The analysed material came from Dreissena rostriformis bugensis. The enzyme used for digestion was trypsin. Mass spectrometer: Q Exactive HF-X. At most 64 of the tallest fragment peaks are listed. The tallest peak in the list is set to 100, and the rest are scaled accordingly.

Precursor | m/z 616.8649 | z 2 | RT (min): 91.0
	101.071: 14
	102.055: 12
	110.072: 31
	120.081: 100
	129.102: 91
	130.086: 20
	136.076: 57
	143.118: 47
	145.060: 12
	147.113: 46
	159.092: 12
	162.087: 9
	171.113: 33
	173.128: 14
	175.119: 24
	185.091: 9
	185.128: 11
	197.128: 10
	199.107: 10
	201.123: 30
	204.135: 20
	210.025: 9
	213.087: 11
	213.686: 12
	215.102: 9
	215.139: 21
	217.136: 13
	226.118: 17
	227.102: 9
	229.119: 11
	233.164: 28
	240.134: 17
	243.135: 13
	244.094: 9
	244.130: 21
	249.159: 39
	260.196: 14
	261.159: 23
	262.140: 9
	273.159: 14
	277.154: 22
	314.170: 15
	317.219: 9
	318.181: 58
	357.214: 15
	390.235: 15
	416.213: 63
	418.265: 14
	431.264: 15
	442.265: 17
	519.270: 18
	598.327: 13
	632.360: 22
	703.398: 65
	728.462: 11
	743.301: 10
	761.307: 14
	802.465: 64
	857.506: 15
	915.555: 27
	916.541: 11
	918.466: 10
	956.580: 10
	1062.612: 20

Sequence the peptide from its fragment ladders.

The precursor ion at m/z 616.8649 carries charge 2+, so its neutral mass is 1231.715 Da.

y series, C-terminal end first, starting from the mass of water plus a proton (19.018):
y1 147.113: +128.095 = K
y2 262.140: +115.027 = D
y3 390.235: +128.095 = K
y4 519.270: +129.035 = E
y5 632.360: +113.090 = L/I
y6 703.398: +71.038 = A
y7 802.465: +99.067 = V
y8 915.555: +113.090 = L/I
y9 1062.612: +147.057 = F
From the last y ion to the whole peptide (MH+): 170.11 = a gap that fits A + V, or G + L/I (order open)

Here is the b series, read from the N-terminus and starting from a proton (1.007):
b2 171.113: +170.106 = a gap that fits A + V, or G + L/I (order open)
b3 318.181: +147.068 = F
b4 431.264: +113.083 = L/I

Sequence with mass gaps: <170.106>FLVALEKDK. I and L are not distinguished.

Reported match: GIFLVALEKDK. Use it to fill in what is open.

170.106 Da is GI, whose residues add up to 170.106.
Calculated mass 1231.718 Da; observed 1231.715 Da.

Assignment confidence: 99%
Identified fragments:
imm(E): 102.055
imm(F): 120.081
y1-H2O: 129.102
y1-NH3: 130.086
a2: 143.118
y1: 147.113
b2: 171.113
y2-H2O: 244.130
y2: 262.140
int(ALE): 314.170
b3: 318.181
y3: 390.235
b4: 431.264
int(ALEK): 442.265
y4: 519.270
y5: 632.360
y6: 703.398
y7: 802.465
y8: 915.555
y9: 1062.612